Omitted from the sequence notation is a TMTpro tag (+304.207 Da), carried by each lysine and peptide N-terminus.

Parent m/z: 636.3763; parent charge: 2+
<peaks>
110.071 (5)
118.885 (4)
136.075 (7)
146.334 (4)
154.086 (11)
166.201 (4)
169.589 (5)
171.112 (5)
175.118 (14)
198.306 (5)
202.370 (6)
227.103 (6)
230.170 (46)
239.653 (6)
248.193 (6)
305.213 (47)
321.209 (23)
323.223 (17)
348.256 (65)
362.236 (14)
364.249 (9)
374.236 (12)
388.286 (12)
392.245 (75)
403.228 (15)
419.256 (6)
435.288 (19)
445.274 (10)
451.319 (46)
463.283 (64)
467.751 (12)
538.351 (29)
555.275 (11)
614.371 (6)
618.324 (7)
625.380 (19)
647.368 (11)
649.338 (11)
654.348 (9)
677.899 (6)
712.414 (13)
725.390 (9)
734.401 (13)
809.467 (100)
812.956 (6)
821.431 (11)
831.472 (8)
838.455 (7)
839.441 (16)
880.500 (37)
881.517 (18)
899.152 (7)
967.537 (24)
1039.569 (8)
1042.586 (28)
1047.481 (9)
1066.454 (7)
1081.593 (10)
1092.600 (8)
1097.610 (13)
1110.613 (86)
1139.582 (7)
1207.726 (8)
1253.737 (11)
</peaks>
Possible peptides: {"SAPSSSK": "almost certain"}
Modified residues: only the fixed ones | Molecular formula: C42[13C]14H96N10[15N]4O18 | Share of listed intensity explained: 43% | Bonds covered: 6 of 6 | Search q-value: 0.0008 | Residues the ladder does not order: none
Peak labels: [(451.319, "y(1) +K"), (538.351, "y(2) +S"), (625.380, "y(3) +S"), (712.414, "y(4) +S"), (809.467, "y(5) +P"), (880.500, "y(6) +A"), (392.245, "b(1) +S"), (463.283, "b(2) +A"), (647.368, "b(4) +PS"), (734.401, "b(5) +S"), (821.431, "b(6) +S"), (445.274, "b(2)-H2O"), (364.249, "a(1)"), (435.288, "a(2)"), (305.213, "tag ion")]

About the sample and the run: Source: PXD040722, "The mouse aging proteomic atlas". Source organism: Mus musculus. Sample conditions: strain: C57BL/6J; genotype: wild type; mixed in run: ages 6, 15, 24 and 30 months. Protein cleavage by trypsin. For these measurements the instrument was Orbitrap Fusion Lumos.